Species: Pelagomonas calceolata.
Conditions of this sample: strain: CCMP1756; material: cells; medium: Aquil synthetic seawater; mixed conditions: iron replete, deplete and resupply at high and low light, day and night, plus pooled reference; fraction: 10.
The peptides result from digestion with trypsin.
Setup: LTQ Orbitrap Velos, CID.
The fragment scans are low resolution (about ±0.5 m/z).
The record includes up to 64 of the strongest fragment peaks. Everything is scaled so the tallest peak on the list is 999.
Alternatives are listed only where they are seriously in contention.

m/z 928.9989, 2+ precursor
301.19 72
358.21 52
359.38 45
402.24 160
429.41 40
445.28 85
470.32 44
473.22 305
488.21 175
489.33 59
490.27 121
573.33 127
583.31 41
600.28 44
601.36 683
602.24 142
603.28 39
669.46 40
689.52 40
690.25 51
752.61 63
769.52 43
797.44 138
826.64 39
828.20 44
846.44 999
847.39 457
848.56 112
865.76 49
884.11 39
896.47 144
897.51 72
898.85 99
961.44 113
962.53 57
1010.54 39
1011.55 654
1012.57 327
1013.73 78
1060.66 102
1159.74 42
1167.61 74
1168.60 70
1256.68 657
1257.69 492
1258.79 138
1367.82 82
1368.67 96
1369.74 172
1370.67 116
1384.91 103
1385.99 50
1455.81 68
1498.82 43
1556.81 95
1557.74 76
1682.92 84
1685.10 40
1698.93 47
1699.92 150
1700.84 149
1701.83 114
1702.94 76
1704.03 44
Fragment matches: y4 = 488.21; y5 = 603.28; y6 = 690.25; y8 = 846.44; y9 = 961.44; y10 = 1060.66; y12 = 1256.68; y14 = 1455.81; y15 = 1556.81; b1 = 301.19; b2 = 402.24; b3 = 473.22; b4 = 601.36; b6 = 797.44; b7 = 896.47; b8 = 1011.55; b10 = 1167.61; b12 = 1369.74; b13 = 1498.82; b15 = 1682.92; y4-H2O = 470.32; b4-H2O = 583.31; a3 = 445.28; a4 = 573.33; a6 = 769.52; y4 iso1 = 489.33; b4 iso1 = 602.24; y8 iso1 = 847.39; b7 iso1 = 897.51; y9 iso1 = 962.53; b8 iso1 = 1012.57; y12 iso1 = 1257.69; b12 iso1 = 1370.67; y15 iso1 = 1557.74
Likeliest peptide: [TMT6plex]-ATAQPVVDGVSDELAR
Posterior probability: 99%
Cleavages seen: 12 of 15
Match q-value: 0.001
Neutral mass: 1855.983 Da
Order taken from the database: P5-V6, G9-V10, L14-A15